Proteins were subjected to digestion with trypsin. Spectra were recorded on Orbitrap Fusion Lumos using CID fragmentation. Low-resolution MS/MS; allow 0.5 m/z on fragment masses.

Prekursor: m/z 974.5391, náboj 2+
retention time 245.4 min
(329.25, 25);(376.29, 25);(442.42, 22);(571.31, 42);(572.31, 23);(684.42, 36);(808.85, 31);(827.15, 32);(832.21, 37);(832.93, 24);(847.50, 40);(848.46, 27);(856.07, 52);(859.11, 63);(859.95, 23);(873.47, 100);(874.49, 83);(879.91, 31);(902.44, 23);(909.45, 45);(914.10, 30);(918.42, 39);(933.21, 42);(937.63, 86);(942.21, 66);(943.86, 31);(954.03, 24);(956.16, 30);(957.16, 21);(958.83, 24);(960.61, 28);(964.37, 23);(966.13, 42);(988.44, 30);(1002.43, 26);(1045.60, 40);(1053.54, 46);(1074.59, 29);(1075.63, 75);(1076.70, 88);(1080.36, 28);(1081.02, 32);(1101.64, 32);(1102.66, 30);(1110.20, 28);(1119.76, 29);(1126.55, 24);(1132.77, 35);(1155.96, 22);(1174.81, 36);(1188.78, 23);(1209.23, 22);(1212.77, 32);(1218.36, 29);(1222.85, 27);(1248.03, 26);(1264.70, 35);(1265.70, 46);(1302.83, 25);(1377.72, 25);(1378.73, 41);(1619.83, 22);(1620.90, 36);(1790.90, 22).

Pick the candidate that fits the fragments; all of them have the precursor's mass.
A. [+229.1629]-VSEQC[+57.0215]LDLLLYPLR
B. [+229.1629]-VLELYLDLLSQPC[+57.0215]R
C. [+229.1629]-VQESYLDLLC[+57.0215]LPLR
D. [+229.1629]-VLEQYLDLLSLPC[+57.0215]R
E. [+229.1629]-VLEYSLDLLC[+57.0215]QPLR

It's B: [+229.1629]-VLELYLDLLSQPC[+57.0215]R. The b and y ions that match come to 5 for A, 14 for B, 3 for C, 5 for D and 5 for E.

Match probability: 99%
Peak assignments:
  873.47 y7
  988.44 y8
  1101.64 y9
  1264.70 y10
  1377.72 y11
  1619.83 y13
  329.25 b1
  442.42 b2
  571.31 b3
  684.42 b4
  847.50 b5
  960.61 b6
  1075.63 b7
  1188.78 b8
  848.46 b5 isotope